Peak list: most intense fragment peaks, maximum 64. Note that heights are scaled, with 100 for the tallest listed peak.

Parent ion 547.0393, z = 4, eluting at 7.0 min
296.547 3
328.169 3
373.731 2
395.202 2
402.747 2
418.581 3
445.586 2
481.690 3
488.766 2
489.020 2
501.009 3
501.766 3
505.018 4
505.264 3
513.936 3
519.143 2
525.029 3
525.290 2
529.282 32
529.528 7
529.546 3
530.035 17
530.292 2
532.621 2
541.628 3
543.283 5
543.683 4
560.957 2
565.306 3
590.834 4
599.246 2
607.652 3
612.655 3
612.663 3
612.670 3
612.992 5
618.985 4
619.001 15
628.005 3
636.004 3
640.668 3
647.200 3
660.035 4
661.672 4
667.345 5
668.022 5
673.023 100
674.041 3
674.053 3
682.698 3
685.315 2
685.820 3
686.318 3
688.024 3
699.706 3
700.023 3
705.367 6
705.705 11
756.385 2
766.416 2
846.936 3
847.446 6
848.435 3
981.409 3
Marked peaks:
m/z 673.023: y17+++
m/z 529.282: y18++++
m/z 705.705: y18+++ isotope
m/z 529.528: y18++++ isotope
m/z 705.367: y18+++
m/z 505.018: y17++++
m/z 846.936: y14++
m/z 328.169: y5++
m/z 640.668: y16+++
m/z 505.264: y17++++ isotope
m/z 395.202: y3+
Suggested sequence: APPARPVKGAYREHPYGRY (very likely)
Molecular formula: C100H149N31O25
Mass error: -2.7 ppm
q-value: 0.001
Observed mass: 2184.128 Da
Stretches of unproven order: A4-R5, P6-H14, P15-Y16, G17-Y19

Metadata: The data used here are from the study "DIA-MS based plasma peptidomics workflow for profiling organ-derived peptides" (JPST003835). Sample species: Mus musculus. Experimental condition: material: kidney; extract: endogenous peptide extract. Digestion: none; peptides measured without protease treatment. The peptides were measured on timsTOF HT.